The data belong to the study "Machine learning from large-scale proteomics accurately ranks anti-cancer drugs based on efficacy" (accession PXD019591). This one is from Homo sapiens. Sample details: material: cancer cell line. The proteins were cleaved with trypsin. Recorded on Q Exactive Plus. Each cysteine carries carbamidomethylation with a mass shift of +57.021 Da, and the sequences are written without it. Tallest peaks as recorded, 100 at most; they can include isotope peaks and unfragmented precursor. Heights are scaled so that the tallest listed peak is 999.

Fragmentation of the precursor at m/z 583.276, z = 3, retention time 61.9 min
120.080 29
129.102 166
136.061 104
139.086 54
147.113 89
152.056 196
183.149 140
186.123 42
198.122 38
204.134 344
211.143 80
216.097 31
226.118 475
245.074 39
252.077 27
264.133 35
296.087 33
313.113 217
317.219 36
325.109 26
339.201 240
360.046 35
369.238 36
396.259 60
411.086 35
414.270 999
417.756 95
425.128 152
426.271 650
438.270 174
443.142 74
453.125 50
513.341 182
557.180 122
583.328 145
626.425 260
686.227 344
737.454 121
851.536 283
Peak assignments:
414.27  y4
426.27  y8^2
226.12  internal PQ
204.13  y2
686.23  b6-98
851.54  y8
626.43  y6
339.20  internal IPQ
313.11  b3-98
513.34  y5
438.27  internal PQLV
129.10  y1-18
183.15  internal IP-28
557.18  b5-98
737.45  y7-17
417.76  y8-17^2
147.11  y1
211.14  internal IP
396.26  y4-18
186.12  y2-18
198.12  internal PQ-28
317.22  y3
216.10  a2
Best match: NES[Phospho]EDEIPQLVPIGK
Confidence: high, 99%
Formula: C72H119N18O30P
Monoisotopic mass: 1746.8077 Da
Intensity explained: 83%
Backbone bonds with an ion: 7 of 14
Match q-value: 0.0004
Organism: Homo sapiens
Peptide ends: one end was not made by the enzyme